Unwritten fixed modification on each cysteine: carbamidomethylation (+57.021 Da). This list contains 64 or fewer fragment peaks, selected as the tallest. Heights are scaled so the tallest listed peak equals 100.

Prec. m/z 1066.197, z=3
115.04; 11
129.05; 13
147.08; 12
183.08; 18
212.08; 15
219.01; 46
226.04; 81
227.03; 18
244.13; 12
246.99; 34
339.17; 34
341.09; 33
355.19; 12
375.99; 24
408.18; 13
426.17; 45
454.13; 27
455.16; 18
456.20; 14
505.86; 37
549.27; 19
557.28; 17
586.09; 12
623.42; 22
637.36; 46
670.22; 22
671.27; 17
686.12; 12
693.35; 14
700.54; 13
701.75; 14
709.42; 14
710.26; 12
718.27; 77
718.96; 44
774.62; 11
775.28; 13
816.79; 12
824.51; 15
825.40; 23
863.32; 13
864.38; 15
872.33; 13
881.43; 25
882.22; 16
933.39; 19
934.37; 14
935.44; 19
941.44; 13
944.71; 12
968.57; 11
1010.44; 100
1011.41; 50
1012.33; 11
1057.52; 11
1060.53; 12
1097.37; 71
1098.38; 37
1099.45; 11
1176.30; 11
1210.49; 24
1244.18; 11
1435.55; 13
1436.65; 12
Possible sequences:
* DMEPLGWIHTQPNELPQLSPQDITTHAK, 99%
Formula: C141H218N38O45S | Explained intensity: 46% | Backbone bonds with an ion: 12 of 27 | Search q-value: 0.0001 | Species: Drosophila melanogaster | Order not fixed by the main ion series: D1-M2, P4-L5, G6-E14, P16-Q17, P20-D22, H26-A27
Peak assignments:
y1+: 147.08
y3+: 355.19
y5+: 557.28
y6+: 670.22
y9+: 1010.44
y9++: 505.86
y10+: 1097.37
y10++: 549.27
y11+: 1210.49
y13+: 1435.55
y13++: 718.27
y14++: 775.28
b2+: 246.99
b3+: 375.99
b5+: 586.09
b15++: 881.43
y1-H2O+: 129.05
b15-H2O++: 872.33
a2+: 219.01
y9+ M+1: 1011.41
y10+ M+1: 1098.38
y13+ M+1: 1436.65

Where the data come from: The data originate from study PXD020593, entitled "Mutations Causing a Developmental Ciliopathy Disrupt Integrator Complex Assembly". Species in the dataset: Drosophila melanogaster and Homo sapiens. The study identifies INTS13 germline variants in families with an oral-facial-digital ciliopathy and tests how they affect Integrator complex assembly. These runs are affinity pull-downs from nuclear extracts of S2 cells expressing tagged wild-type INTS13, the two patient-derived INTS13 variants, or INTS15, compared with control pull-downs, to identify co-purifying Integrator subunits. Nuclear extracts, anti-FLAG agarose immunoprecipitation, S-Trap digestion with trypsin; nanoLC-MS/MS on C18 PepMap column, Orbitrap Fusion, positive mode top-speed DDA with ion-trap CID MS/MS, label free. Sample details: strain: S2. Proteolysis: trypsin. The instrument was Orbitrap Fusion. The fragment scans are low resolution (about ±0.5 m/z).